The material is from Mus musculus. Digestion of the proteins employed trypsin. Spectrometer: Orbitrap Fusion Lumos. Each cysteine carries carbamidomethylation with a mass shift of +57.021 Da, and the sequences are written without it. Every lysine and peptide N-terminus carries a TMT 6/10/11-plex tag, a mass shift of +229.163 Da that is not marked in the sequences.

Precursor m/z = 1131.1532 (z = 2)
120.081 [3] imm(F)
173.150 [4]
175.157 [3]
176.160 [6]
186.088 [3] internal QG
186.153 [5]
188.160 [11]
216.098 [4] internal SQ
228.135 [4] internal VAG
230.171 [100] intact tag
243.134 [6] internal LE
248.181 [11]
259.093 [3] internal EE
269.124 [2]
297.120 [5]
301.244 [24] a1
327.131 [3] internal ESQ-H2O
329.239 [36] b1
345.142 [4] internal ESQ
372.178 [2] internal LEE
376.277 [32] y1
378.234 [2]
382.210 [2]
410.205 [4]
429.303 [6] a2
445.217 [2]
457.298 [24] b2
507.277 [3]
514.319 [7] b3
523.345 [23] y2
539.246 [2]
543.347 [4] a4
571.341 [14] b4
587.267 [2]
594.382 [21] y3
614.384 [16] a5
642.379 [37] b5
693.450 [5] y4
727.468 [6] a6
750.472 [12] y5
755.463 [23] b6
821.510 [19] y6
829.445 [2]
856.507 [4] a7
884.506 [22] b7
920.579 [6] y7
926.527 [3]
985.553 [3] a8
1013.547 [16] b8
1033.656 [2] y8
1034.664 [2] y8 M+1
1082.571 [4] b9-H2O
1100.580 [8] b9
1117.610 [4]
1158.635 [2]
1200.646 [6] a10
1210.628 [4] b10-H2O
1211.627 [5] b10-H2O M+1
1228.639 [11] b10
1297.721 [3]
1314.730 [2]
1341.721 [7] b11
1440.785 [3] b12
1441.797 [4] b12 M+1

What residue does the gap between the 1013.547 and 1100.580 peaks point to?
Gap: 87.033 | Match: serine (S) | Residue mass: 87.032

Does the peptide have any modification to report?
No, nothing to report.

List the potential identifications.
VQGGALEESQLVAGVAFK
Confidence in the match: almost certain

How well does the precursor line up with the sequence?
Compared with the calculated m/z (1131.1489), the error amounts to +3.8 ppm.

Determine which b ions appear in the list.
b1, b2, b3, b4, b5, b6, b7, b8, b9, b10, b11 and b12.